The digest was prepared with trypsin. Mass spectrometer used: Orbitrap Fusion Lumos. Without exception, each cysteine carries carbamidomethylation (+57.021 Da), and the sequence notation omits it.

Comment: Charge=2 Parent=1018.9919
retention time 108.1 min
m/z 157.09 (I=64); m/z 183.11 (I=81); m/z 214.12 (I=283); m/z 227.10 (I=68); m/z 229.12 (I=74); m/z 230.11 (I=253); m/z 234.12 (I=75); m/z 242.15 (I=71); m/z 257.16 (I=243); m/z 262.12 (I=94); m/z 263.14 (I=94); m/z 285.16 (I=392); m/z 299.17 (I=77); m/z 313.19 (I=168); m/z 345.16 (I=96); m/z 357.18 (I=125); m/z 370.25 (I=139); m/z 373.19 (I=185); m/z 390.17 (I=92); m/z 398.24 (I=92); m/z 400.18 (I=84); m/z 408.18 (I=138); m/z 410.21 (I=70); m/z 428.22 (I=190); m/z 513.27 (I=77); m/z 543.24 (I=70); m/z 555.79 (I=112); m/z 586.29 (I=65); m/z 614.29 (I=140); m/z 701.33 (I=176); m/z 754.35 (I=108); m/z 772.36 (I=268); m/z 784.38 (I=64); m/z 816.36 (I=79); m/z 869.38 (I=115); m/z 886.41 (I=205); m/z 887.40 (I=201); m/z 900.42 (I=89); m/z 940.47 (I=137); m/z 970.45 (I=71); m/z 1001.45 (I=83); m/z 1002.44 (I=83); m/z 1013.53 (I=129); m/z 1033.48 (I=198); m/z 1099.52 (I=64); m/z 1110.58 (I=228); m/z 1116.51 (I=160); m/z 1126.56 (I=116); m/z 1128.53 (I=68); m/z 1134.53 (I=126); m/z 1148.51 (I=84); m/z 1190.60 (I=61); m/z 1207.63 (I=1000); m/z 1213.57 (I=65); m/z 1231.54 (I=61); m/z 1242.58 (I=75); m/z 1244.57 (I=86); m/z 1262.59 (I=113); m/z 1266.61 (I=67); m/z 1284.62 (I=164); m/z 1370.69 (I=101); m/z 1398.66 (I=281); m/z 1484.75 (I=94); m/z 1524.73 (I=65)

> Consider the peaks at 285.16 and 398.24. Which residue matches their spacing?
Subtraction gives 113.08, which matches the residue mass of leucine or isoleucine (L/I) (113.08).

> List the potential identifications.
GVGAIDPSKDWSANFTQML (confidence 99%)

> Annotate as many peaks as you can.
263.14 (y2 +ML) | 1524.73 (y13) | 214.12 (b3 +GVG) | 285.16 (b4 +A) | 398.24 (b5 +I) | 513.27 (b6 +D) | 940.47 (b10) | 1126.56 (b11 +W) | 1213.57 (b12 +S) | 1284.62 (b13 +A) | 1398.66 (b14 +N) | 373.19 (y3-H2O) | 754.35 (y13-NH3++) | 1266.61 (b13-H2O) | 257.16 (a4) | 370.25 (a5) | 242.15 (int(GAI)) | 313.19 (int(PSK)) | 345.16 (int(WSA)) | 357.18 (int(GAID)) | 428.22 (int(DPSK)) | 614.29 (int(PSKDW)) | 701.33 (int(PSKDWS))

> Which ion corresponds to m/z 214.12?
m/z 214.12 is b3: the first 3 residues (GVG), charge 1+.

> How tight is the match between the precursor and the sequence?
The expected m/z is 1018.9909, making the error +0.9 ppm.